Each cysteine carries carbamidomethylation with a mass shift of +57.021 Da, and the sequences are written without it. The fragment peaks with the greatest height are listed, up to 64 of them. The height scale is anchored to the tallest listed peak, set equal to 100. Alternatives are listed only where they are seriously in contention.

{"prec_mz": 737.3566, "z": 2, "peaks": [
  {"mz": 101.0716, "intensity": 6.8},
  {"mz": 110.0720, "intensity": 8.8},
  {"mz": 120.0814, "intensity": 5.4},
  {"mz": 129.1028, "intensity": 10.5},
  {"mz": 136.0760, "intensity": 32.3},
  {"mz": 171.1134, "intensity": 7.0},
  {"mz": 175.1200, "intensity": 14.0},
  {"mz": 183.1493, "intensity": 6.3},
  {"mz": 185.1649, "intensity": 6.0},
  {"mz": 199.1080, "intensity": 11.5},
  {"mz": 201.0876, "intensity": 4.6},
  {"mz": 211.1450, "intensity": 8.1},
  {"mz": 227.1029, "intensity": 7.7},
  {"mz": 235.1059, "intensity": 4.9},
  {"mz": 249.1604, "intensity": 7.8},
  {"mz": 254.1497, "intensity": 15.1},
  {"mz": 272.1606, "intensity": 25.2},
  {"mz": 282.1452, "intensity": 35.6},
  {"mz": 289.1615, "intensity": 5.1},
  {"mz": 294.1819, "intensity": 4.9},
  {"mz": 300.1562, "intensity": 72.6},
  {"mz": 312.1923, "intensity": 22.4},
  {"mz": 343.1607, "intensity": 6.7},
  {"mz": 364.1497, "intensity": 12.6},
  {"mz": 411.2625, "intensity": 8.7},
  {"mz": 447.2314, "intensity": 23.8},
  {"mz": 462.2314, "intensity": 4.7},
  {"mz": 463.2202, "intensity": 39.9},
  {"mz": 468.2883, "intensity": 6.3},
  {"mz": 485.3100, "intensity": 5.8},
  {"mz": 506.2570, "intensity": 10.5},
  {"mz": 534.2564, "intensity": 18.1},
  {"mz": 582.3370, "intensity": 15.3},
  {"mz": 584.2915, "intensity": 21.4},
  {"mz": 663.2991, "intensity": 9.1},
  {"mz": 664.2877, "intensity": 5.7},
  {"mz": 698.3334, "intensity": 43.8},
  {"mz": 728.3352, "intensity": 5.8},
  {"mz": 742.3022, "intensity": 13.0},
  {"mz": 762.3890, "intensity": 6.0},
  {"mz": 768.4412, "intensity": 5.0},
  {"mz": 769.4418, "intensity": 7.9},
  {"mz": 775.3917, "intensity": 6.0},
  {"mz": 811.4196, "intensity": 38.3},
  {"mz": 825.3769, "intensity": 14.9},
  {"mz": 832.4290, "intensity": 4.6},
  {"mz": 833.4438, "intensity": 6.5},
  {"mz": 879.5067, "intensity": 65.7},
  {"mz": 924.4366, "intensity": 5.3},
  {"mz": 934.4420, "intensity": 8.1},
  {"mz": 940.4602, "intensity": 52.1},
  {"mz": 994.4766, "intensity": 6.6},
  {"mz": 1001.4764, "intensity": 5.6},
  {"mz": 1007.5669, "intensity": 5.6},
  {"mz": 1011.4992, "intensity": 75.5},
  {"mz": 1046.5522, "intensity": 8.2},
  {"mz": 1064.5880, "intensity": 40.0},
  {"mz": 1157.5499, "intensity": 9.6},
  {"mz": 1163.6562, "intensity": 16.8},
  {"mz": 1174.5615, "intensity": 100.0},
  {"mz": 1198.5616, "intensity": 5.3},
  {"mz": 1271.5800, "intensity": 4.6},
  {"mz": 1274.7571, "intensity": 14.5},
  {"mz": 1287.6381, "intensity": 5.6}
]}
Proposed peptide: (fo)-ASIYAEINHGTNR
P(correct): 80%
Runners-up: AS(fo)IYAEINHGTNR - 10%
Peak identities, assuming the first:
110.0720 Imm-H
136.0760 Imm-Y
175.1200 y1
201.0876 internal AE
235.1059 internal YA
272.1606 a3
282.1452 b3-H2O
289.1615 y2
300.1562 b3
364.1497 internal YAE
447.2314 y4
463.2202 b4
506.2570 y9^2+
534.2564 b5
584.2915 y5
663.2991 b6
698.3334 y6
811.4196 y7
940.4602 y8
994.4766 y9-NH3
1011.4992 y9
1174.5615 y10
1287.6381 y11

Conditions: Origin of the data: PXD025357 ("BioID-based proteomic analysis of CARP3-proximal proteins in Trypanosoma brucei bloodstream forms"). The origin of the sample is Trypanosoma brucei. The proteins underwent trypsin digestion. The measurements were made on Q Exactive. Where isotope peaks gave a fragment's charge, it was converted to its singly charged m/z.